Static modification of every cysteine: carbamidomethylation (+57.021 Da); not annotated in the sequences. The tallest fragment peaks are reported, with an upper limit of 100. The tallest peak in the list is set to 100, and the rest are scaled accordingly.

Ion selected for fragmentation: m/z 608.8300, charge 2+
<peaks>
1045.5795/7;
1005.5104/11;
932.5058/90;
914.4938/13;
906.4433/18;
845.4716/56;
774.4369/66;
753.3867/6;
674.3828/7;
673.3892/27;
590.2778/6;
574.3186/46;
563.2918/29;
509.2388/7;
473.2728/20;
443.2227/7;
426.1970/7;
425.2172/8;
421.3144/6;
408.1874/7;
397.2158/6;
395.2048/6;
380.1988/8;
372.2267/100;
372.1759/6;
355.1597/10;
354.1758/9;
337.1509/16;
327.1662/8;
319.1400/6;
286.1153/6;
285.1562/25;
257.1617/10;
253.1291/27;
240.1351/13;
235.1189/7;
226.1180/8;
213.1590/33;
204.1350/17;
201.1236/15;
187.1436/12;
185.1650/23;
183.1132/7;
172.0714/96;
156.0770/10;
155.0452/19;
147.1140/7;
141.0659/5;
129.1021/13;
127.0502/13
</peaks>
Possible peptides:
- GNLSATVTTPAGK [0.99]
Modifications: none; Elemental formula: C51H89N15O19; Calculated mass: 1215.6459 Da; Intensity explained: 70%; Protein match: Calponin-homology (CH) domain-containing protein (RvY_05566-1, A0A1D1UVH0); Protein positions: 1983-1995; Order not shown by the fragments: G1-N2, P10-A11
Annotated peaks: 129.1021 y1-H2O; 147.1140 y1; 155.0452 b2-NH3; 172.0714 b2; 183.1132 internal LS-H2O; 201.1236 internal LS; 204.1350 y2; 226.1180 internal PAG; 257.1617 a3; 285.1562 b3; 327.1662 internal TPAG; 354.1758 b4-H2O; 355.1597 b4-NH3; 372.2267 y4; 425.2172 b5-H2O; 426.1970 b5-NH3; 443.2227 b5; 473.2728 y5; 574.3186 y6; 673.3892 y7; 774.4369 y8; 845.4716 y9; 914.4938 y10-H2O; 932.5058 y10; 1045.5795 y11

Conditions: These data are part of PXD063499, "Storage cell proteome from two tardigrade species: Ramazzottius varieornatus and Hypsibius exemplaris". Species in the dataset: Ramazzottius varieornatus and Hypsibius exemplaris. Sample conditions: material: storage cells; treatment: starved 48 h. Proteins were cut into peptides with trypsin. Acquisition details: instrument Orbitrap Exploris 480, fragmentation HCD.